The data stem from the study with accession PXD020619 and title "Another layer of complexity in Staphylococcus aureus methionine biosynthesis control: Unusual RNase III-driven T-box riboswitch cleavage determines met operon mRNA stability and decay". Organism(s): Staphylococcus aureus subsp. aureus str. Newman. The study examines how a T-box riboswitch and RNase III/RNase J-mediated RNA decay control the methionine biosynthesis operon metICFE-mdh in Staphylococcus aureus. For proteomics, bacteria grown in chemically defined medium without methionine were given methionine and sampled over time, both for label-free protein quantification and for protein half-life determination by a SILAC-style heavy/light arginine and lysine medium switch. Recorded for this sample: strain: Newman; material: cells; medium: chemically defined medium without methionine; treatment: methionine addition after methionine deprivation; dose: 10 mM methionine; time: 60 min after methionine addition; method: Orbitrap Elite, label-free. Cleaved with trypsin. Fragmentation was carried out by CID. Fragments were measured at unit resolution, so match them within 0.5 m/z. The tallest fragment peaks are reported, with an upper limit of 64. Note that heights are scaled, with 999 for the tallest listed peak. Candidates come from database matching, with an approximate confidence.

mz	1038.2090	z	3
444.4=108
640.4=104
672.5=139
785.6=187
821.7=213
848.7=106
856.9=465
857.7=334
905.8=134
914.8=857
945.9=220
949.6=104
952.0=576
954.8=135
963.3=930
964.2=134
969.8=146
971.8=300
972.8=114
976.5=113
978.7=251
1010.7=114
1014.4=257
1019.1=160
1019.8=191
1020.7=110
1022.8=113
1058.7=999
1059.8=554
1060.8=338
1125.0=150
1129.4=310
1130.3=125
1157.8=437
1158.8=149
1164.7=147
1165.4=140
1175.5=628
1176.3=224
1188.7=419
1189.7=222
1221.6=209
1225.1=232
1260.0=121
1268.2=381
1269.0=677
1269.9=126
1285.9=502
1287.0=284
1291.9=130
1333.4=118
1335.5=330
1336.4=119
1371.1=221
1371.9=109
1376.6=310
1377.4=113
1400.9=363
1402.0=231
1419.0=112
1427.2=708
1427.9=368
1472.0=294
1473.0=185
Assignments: y4 = 444.4; y6 = 672.5; y7 = 785.6; y9 = 971.8; y10 = 1058.7; y11 = 1157.8; y12 = 1285.9; y13 = 1400.9; y14 = 1472.0; y18 2+ = 963.3; y21 2+ = 1125.0; y22 2+ = 1175.5; y23 2+ = 1225.1; y24 2+ = 1268.2; y26 2+ = 1376.6; b11 = 1188.7; b15 2+ = 821.7; b18 2+ = 978.7; b21 2+ = 1129.4; b22 2+ = 1164.7; b25 2+ = 1335.5; b26 2+ = 1371.1; y19-H2O 2+ = 1022.8; b18-H2O 2+ = 969.8; b17-H2O 2+ or y17-H2O 2+ = 905.8; y17 2+ or b17 2+ = 914.8; y27 3+ or b27 3+ = 952.0; y27 2+ or b27 2+ = 1427.2; y9 isotope = 972.8; y10 isotope = 1059.8; y11 isotope = 1158.8; b11 isotope = 1189.7; y12 isotope = 1287.0; y13 isotope = 1402.0; y14 isotope = 1473.0
Proposed sequence: LFTSESVTEGHPDKIADQVSDAILDAILK 99%
PTMs: none
Molecular formula: C137H222N34O48
Theoretical neutral mass: 3111.5976 Da
Matched intensity: 68%
Bonds covered: 17 of 28
Protein match: S-adenosylmethionine synthase (metK, A6QHX0)
Measured neutral mass: 3111.605 Da